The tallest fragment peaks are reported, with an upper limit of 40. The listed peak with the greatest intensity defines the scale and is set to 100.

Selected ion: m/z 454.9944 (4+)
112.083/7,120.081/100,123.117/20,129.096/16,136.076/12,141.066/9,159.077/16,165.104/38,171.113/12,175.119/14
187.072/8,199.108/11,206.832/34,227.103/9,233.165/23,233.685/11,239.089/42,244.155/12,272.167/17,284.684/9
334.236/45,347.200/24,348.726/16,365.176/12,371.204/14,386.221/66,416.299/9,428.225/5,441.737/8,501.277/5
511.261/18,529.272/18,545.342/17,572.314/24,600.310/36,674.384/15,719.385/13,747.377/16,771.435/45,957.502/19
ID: RVDGTAFIGEPEEKLR [99%]
Modified residues: none
Theoretical neutral mass: 1815.9479 Da
Bond coverage: 11 of 15
From protein: DNA-directed RNA polymerase subunit beta (PF1564, Q8U0M3)
Observed mass: 1815.948 Da
Stretches of unproven order: R1-D3, G9-E10, K14-L15
Marked peaks:
b2-NH3(2+): 120.081
y6(2+): 386.221
y6: 771.435
b6: 600.310
a6: 572.314
y8: 957.502
b5-H2O: 511.261
b5: 529.272
y4: 545.342
b7: 747.377
GT internal: 159.077
y5: 674.384
y1: 175.119
b3: 371.204
a7: 719.385
IG internal: 171.113
EP-CO internal: 199.108
EP internal: 227.103
GT-H2O internal: 141.066
y3: 416.299
GE internal: 187.072
y7-H2O(2+): 441.737
a5: 501.277
b4: 428.225

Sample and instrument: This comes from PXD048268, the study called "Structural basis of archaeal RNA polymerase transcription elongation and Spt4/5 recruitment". Sample from Pyrococcus furiosus. Conditions of this sample: material: His-tag affinity eluate from cell lysate; genotype: His-tagged rpoD (RNA polymerase subunit D); treatment: pulldown bait: His-tagged RNA polymerase; time: 12 hours growth; medium: half-strength SME with yeast extract, peptone, pyruvate; setting: 95 °C, anaerobic. Digestion: trypsin. The peptides were measured on Q Exactive HF.